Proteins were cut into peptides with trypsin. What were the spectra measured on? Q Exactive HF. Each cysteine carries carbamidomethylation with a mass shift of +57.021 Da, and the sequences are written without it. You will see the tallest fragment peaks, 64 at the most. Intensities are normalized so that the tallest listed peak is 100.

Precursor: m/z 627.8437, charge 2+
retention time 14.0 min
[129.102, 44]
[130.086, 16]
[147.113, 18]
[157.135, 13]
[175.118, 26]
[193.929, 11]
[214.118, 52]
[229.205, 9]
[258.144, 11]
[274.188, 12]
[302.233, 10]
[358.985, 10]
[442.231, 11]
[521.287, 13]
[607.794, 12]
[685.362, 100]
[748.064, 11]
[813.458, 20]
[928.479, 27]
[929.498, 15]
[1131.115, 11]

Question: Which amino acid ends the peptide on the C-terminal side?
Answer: Residue: arginine (R).

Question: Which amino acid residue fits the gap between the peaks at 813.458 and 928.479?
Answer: The two peaks differ by 115.021; this matches aspartate (D), residue mass 115.027.

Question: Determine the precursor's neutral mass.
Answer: Multiplying (m/z − 1.00728) by 2 gives a neutral mass of 1253.673 Da.

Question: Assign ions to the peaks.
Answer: 175.118 (y1 +R), 274.188 (y2 +V), 685.362 (y6), 813.458 (y7 +K), 928.479 (y8 +D), 521.287 (y9 2+ +L), 214.118 (b2 +VN), 442.231 (b4 +LD)

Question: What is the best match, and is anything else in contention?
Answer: VNLDKPQGEVR
Certainty: very strong

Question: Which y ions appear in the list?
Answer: y1, y2, y6, y7, y8 and y9.